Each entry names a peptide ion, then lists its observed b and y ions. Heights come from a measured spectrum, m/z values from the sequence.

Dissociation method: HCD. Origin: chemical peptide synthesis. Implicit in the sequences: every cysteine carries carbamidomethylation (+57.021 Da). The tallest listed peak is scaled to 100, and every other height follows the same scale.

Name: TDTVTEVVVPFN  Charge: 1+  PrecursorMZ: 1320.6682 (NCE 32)
318.130 13 b3
377.182 49 y3
417.198 26 b4
476.250 22 y4
647.288 44 b6
746.357 100 b7
845.425 37 b8

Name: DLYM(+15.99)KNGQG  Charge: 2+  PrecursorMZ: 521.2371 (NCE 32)
204.098 8 y2
229.118 86 b2
261.119 3 y3
392.182 25 b3
407.182 64 y7++
419.692 8 b7++
503.257 95 y5
539.217 10 b4
650.293 100 y6
781.355 6 b6
813.356 88 y7
838.376 8 b7

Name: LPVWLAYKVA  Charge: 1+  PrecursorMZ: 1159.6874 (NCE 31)
310.213 20 b3
496.292 100 b4
609.376 45 b5
664.403 27 y6
680.413 66 b6
843.476 32 b7
971.571 41 b8
1070.640 66 b9

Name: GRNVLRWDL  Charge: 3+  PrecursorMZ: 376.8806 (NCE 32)
132.102 35 y1
214.130 18 b2
247.129 3 y2
328.173 56 b3
348.717 51 b6++
427.241 41 b4
441.756 4 b7++
499.270 100 b8++
540.325 16 b5
589.309 41 y4
696.426 3 b6
702.393 14 y5

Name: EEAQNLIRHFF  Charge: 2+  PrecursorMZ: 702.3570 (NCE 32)
166.086 12 y1
259.092 48 b2
313.155 33 y2
330.130 11 b3
450.214 30 y3
458.188 5 b4
473.767 4 y7++
477.754 6 b8++
537.796 19 y8++
546.283 34 b9++
572.231 6 b5
573.314 37 y9++
606.315 92 y4
619.817 33 b10++
637.836 12 y10++
685.315 15 b6
719.399 73 y5
798.399 4 b7
832.483 48 y6
946.526 100 y7
954.500 46 b8
1074.584 46 y8
1091.559 39 b9
1145.621 49 y9

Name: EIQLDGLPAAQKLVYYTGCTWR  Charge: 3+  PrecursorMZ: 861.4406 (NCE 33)
175.119 11 y1
243.134 100 b2
371.193 10 b3
484.277 11 b4
679.298 19 y5
723.864 4 y11++
780.346 37 y6
787.893 4 y12++
823.411 5 y13++
907.456 11 y15++
937.499 3 b9
943.409 39 y7
952.512 4 b17++
1050.023 28 y18++
1106.472 72 y8
1170.594 11 y20++
1205.541 43 y9
1318.625 33 y10
1446.720 18 y11
1574.778 8 y12
1645.816 5 y13

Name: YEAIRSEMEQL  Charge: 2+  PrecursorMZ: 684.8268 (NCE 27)
260.160 19 y2
293.113 55 b2
364.150 20 b3
555.250 17 b9++
619.280 17 b10++
849.410 24 b7
980.451 56 b8
1005.503 21 y8
1076.541 28 y9
1109.493 100 b9
1237.552 24 b10

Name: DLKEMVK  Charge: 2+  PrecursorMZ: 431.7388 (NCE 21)
147.113 16 y1
229.118 9 b2
246.181 3 y2
317.683 10 y5++
357.213 1 b3
374.225 100 y6++
377.222 4 y3
486.256 4 b4
506.264 15 y4
617.296 6 b5
634.359 35 y5
716.365 12 b6
747.443 1 y6

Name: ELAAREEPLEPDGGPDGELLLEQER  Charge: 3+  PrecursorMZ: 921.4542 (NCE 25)
175.119 5 y1
243.134 6 b2
304.162 6 y2
400.201 1 b7++
432.220 10 y3
448.727 3 b8++
505.269 2 b9++
561.263 21 y4
569.791 6 b10++
649.833 20 y11++
670.352 3 b6
674.347 28 y5
678.344 6 y12++
704.341 1 b13++
706.854 5 y13++
732.852 4 b14++
764.368 1 y14++
781.378 8 b15++
787.431 20 y6
799.394 22 b7
812.894 100 y15++
867.402 2 b17++
877.416 6 y16++
896.447 4 b8
900.515 17 y7
931.924 4 b18++
982.484 8 y18++
988.466 6 b19++
1009.531 17 b9
1029.557 6 y8
1045.008 4 b20++
1086.579 10 y9
1101.550 3 b21++
1138.574 72 b10
1201.606 2 y10
1260.614 2 y23++
1298.659 10 y11
1350.654 3 b12
1355.680 2 y12
1407.675 5 b13
1412.702 5 y13
1464.697 6 b14
1527.729 3 y14
1624.781 12 y15

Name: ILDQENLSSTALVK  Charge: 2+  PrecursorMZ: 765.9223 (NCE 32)
147.113 30 y1
227.175 57 b2
246.181 32 y2
342.202 24 b3
359.265 18 y3
430.302 19 y4
470.261 7 b4
531.350 15 y5
595.325 3 y11++
599.304 8 b5
618.382 34 y6
652.838 3 y12++
705.414 100 y7
709.380 4 y13++
713.346 8 b6
818.498 38 y8
826.430 6 b7
932.541 66 y9
1061.584 58 y10
1189.642 22 y11
1304.669 73 y12
1417.753 9 y13

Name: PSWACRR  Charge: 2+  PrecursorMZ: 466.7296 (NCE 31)
175.119 100 y1
185.092 46 b2
371.171 10 b3
374.687 47 y5++
418.203 52 y6++
491.251 9 y3
562.288 11 y4
748.367 9 y5
758.340 28 b6
835.399 13 y6

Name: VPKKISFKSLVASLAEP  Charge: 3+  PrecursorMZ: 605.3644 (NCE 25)
116.071 59 y1
197.128 1 b2
245.113 3 y2
566.402 2 b5
614.395 3 b11++
649.913 4 b12++
693.429 10 b13++
749.971 23 b14++
785.490 42 b15++
850.011 100 b16++

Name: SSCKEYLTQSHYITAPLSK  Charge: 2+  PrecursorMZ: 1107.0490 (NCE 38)
147.113 5 y1
234.145 62 y2
335.102 10 b3
347.229 5 y3
444.282 100 y4
463.197 9 b4
515.319 14 y5
592.240 39 b5
616.366 19 y6
661.296 6 b11++
729.451 14 y7
755.303 11 b6
868.387 4 b7
892.514 5 y8
1116.605 9 y10
1321.584 6 b11
1345.711 4 y12
1484.647 4 b12